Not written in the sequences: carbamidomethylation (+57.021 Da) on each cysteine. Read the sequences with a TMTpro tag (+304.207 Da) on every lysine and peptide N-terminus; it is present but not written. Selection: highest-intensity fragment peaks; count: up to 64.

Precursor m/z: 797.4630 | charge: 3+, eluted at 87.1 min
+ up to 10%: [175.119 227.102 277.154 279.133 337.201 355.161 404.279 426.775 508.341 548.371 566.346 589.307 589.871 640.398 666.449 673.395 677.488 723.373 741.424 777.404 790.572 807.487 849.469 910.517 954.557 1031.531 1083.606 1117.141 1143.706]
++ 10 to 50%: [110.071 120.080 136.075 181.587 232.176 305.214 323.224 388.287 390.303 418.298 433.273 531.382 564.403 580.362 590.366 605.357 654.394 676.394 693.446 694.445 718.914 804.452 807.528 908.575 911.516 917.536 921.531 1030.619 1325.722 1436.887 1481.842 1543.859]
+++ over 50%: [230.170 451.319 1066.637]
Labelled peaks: 451.319 y(1) +K; 580.362 y(2) +E; 693.446 y(3) +L; 807.487 y(4) +N; 954.557 y(5) +F; 1083.606 y(6) +E; 426.775 b(2)++ +KD; 1066.637 b(4) +VD; 590.366 b(5)++ +I; 654.394 b(6)++ +Q; 718.914 b(7)++ +E; 849.469 b(9)++ +FN; 120.080 imm(F); 305.214 cleaved tag
Ranking:
#1 KDVDIQEFNLEK (very strong, 99%)
Mods: only the fixed ones
Precursor mass error: -0.1 ppm
Intensity explained: 33%
Source protein: 40S small subunit processome assembly factor 1 (Fsaf1, Q8CIL4)
Species: Mus musculus
Neutral mass: 2389.367 Da
Order not shown by the fragments: K1-D2, V3-D4

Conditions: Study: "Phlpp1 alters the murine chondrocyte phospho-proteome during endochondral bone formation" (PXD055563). The sample was sourced from Mus musculus. The sample: material: chondrocytes; extract: total protein (unenriched); fraction: 04. Digestion: trypsin. The instrument used was Orbitrap Fusion Lumos.